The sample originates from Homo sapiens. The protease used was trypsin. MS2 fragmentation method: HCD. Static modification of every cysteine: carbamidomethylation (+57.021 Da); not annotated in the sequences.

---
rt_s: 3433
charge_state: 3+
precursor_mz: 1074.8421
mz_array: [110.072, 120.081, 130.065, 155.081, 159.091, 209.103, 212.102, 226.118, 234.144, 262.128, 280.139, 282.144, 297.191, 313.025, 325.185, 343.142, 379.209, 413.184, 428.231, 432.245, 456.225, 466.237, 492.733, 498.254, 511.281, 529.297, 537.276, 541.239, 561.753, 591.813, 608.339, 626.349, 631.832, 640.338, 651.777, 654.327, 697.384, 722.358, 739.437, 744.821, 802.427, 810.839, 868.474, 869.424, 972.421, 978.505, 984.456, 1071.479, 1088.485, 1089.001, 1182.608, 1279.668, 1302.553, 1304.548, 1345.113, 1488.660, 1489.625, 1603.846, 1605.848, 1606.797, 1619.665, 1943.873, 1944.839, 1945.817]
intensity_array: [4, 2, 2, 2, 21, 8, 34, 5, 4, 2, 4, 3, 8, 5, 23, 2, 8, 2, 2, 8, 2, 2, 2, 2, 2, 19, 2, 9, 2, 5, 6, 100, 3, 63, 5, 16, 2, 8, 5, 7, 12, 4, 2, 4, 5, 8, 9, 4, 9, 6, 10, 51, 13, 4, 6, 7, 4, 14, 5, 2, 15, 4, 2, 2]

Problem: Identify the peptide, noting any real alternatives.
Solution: HAAVSAGQFDSCAWMPNLPPSMQLPPPTSK
Estimated confidence: 99%

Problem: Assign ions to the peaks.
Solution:
234.14  y2
432.25  y4
529.30  y5
626.35  y6
739.44  y7
1182.61  y11
591.81  y11(2+)
1279.67  y12
640.34  y12(2+)
1603.85  y15
802.43  y15(2+)
209.10  b2
280.14  b3
379.21  b4
466.24  b5
537.28  b6
722.36  b8
869.42  b9
984.46  b10
492.73  b10(2+)
1071.48  b11
1302.55  b13
651.78  b13(2+)
744.82  b14(2+)
1619.67  b15
1943.87  b18
972.42  b18(2+)
511.28  y5-18
608.34  y6-18
631.83  y12-17(2+)
262.13  b3-18
212.10  int(PN)
282.14  int(PPS)
325.19  int(PNL)
343.14  int(MPN)
413.18  int(PPSM)
456.23  int(MPNL)
541.24  int(PPSMQ)
654.33  int(PPSMQL)
110.07  Imm-H
120.08  Imm-F
159.09  Imm-W